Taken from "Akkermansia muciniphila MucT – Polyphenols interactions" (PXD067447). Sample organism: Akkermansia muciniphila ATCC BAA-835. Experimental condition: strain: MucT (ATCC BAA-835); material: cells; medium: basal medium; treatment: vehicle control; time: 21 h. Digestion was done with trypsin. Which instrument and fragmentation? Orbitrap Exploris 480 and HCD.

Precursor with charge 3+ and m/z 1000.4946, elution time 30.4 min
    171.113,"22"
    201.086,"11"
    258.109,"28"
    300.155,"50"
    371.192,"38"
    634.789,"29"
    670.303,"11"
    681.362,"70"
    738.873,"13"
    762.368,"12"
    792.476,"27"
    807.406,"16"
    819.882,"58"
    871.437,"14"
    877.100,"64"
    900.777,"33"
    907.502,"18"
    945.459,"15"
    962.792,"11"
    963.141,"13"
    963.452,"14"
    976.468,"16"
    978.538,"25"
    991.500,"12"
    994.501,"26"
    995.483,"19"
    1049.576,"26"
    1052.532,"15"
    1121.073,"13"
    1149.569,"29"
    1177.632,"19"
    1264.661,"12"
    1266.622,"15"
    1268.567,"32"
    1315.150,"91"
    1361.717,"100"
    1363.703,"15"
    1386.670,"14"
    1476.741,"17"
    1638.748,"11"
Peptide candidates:
  LGEAPSFGHTIFEHDPSGAAADAYLKAAR (confident)
Modifications: none
Elemental formula: C134H199N37O42
Precursor mass error: +1.5 ppm
Intensity explained: 76%
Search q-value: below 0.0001
From protein: Cobyrinic acid ac-diamide synthase (Amuc_0079, B2ULD5)
Residues: 220-248
Organism: Akkermansia muciniphila
Observed mass: 2998.462 Da
Ions assigned:
    171.113,"22" = b2
    201.086,"11" = EA internal
    258.109,"28" = GEA internal
    300.155,"50" = b3
    371.192,"38" = b4
    634.789,"29" = ?
    670.303,"11" = ?
    681.362,"70" = y14++
    738.873,"13" = y15++
    762.368,"12" = b14++
    792.476,"27" = y7
    807.406,"16" = y16++
    819.882,"58" = b15++
    871.437,"14" = ?
    877.100,"64" = ?
    900.777,"33" = y26+++
    907.502,"18" = y8
    945.459,"15" = y18++
    962.792,"11" = ?
    963.141,"13" = ?
    963.452,"14" = ?
    976.468,"16" = ?
    978.538,"25" = y9
    991.500,"12" = ?
    994.501,"26" = p-H2O+++
    995.483,"19" = ?
    1049.576,"26" = y10
    1052.532,"15" = y20++
    1121.073,"13" = ?
    1149.569,"29" = y22++
    1177.632,"19" = y12
    1264.661,"12" = y13
    1266.622,"15" = y24++
    1268.567,"32" = ?
    1315.150,"91" = y25++
    1361.717,"100" = y14
    1363.703,"15" = ?
    1386.670,"14" = b13
    1476.741,"17" = y15
    1638.748,"11" = b15